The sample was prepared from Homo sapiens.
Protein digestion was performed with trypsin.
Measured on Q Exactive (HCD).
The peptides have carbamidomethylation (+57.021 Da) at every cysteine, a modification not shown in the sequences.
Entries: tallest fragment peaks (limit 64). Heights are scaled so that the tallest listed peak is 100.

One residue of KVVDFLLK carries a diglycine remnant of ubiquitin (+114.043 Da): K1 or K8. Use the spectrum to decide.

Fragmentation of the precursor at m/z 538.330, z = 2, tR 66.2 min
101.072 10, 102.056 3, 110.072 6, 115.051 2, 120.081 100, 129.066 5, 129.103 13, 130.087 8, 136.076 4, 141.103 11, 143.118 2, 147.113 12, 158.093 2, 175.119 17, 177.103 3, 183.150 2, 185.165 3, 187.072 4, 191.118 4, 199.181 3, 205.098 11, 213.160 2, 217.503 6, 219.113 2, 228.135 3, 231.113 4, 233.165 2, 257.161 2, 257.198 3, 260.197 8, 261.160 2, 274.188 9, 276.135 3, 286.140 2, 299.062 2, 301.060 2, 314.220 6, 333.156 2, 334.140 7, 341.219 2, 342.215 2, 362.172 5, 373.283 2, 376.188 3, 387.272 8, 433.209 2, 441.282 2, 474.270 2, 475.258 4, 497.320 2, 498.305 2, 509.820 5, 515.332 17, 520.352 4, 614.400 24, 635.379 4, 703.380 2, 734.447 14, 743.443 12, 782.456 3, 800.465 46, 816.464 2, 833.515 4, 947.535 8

K1 is the site: K(+114.04)VVDFLLK. K1 fits y1 at 147.113, y2 at 260.197 and y6 at 734.447; the alternative, K8, fails to.

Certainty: 99%
Labelled peaks:
  120.081 immonium F
  129.103 y1-H2O
  130.087 y1-NH3
  147.113 y1
  260.197 y2
  314.220 a2
  342.215 b2
  362.172 internal VDF
  373.283 y3
  376.188 internal DFL
  441.282 b3
  475.258 internal VDFL
  520.352 y4
  635.379 y5
  703.380 b5
  734.447 y6
  816.464 b6
  833.515 y7
Another precursor seems to contribute: GAFGEVQLVR [z=2] - b2 129.066, y1 175.119, y2 274.188, b3 276.135, b4 333.156, y3 387.272, y4 515.332, y5 614.400, y6 743.443, y7 800.465, y8 947.535